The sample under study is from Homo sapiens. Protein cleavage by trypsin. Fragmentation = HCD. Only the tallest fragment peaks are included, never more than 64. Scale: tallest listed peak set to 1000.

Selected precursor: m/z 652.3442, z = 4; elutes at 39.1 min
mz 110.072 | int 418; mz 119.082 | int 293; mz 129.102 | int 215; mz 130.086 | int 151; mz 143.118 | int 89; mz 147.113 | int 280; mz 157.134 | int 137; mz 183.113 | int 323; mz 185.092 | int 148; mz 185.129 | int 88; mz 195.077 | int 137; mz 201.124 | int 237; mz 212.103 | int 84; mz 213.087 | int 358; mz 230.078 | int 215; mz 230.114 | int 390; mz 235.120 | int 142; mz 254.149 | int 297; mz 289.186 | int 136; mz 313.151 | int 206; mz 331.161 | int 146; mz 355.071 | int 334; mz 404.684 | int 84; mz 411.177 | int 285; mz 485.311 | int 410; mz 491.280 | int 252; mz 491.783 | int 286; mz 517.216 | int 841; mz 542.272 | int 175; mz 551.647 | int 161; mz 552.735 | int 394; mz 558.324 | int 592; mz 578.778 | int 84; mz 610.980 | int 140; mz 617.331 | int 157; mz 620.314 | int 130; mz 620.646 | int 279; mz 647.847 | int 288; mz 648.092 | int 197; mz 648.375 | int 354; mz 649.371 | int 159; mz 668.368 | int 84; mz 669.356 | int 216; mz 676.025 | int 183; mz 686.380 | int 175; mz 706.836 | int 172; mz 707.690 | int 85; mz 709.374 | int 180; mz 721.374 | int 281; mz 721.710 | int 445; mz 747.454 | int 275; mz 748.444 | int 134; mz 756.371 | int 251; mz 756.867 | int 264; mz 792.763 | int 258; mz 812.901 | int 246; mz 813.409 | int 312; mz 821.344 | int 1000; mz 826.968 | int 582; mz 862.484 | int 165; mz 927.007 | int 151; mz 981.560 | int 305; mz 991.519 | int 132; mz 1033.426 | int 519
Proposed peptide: TQTIHSTYSHQQVIPHVYPVAAK as its M+1 isotope 0.90
Modifications: none
Molecular formula: C118H181N33O34
Protein match: Latent-transforming growth factor beta-binding protein 1 (LTBP1, Q14766)
Organism: Homo sapiens
Residues the ladder does not order: T1-Q2, H5-H10, P15-H16, P19-V20
Interpreted peaks: imm H 110.072 | y1-H2O 129.102 | y1-NH3 130.086 | y1 147.113 | y2-NH3 201.124 | b2-H2O 212.103 | b2-NH3 213.087 | b2 230.114 | y3 289.186 | b3-H2O 313.151 | b3 331.161 | y5 485.311 | y9++ 491.280 | y9++ isotope 491.783 | b14+++ 542.272 | b10++ 578.778 | b16+++ 620.314 | b16+++ isotope 620.646 | p-NH3++++ 647.847 | y6 648.375 | b12++ 706.836 | b18+++ 707.690 | y19+++ 721.374 | y19+++ isotope 721.710 | y7 747.454 | b13++ 756.371 | b13++ isotope 756.867 | y21+++ 792.763 | b14++ 812.901 | b14++ isotope 813.409 | y9 981.560